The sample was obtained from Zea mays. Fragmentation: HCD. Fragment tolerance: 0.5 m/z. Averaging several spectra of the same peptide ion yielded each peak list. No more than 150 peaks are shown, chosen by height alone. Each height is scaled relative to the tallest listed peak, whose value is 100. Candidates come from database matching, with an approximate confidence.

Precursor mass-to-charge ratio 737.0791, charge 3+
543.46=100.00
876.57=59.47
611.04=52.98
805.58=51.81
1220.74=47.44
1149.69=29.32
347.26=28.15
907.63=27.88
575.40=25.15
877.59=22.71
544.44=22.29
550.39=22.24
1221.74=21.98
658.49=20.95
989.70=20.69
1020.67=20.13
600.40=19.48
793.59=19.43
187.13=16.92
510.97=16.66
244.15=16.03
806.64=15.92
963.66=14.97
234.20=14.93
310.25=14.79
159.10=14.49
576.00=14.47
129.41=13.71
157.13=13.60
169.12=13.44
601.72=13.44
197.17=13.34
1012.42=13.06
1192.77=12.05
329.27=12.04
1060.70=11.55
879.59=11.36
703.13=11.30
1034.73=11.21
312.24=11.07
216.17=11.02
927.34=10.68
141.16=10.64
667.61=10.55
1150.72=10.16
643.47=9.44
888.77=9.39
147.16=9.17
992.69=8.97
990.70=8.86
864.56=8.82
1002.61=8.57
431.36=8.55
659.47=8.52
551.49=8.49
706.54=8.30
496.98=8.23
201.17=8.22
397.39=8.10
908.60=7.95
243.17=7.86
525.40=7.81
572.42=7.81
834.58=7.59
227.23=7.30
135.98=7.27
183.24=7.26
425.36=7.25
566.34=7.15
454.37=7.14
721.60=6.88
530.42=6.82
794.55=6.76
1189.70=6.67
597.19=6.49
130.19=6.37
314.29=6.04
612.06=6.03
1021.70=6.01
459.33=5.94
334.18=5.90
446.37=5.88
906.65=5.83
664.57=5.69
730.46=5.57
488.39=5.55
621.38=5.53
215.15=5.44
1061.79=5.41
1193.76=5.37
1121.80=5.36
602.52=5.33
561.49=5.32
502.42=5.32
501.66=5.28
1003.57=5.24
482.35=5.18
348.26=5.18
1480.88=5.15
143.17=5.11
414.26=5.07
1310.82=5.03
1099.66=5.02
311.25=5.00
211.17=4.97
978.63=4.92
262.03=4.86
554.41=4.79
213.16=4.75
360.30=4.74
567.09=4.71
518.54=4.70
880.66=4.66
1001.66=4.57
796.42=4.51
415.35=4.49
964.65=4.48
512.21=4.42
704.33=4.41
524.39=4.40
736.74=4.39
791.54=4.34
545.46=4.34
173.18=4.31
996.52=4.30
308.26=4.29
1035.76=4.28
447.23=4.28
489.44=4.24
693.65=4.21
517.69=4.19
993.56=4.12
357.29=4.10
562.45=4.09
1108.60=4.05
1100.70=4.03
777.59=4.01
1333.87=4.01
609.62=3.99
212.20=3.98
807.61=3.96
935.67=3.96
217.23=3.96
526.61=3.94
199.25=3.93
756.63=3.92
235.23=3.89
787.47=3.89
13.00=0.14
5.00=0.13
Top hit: GEGLSRPPLLEAIAFDPVLSK (prob. 99%)
Formula: C101H165N25O30
Calculated mass: 2208.2154 Da
Annotation:
ion	m/z
y1	147.16
y2	234.20
y3	347.26
y4	446.37
y5	543.46
y6	658.49
y8	876.57
y9	989.70
y10	1060.70
y11	1189.70
y17(2+)	927.34
y19(2+)	1012.42
b2	187.13
b3	244.15
b4	357.29
b6	600.40
b9	907.63
b10	1020.67
b10(2+)	510.97
b11	1149.69
b11(2+)	575.40
b12	1220.74
b12(2+)	611.04
b13	1333.87
b13(2+)	667.61
b14(2+)	703.13
y5-H2O	525.40
y7-H2O	787.47
b2-H2O	169.12
b10-H2O	1002.61
a2	159.10
a9	879.59
a3 or y2-H2O	216.17
y3-H2O or a4	329.27
y7 or y15(2+)	805.58
y5+i	544.44
y6+i	659.47
y8+i	877.59
b9+i	908.60
y9+i	990.70
b10-H2O+i	1003.57
b10+i	1021.70
y10+i	1061.79
b11+i	1150.72
b12+i	1221.74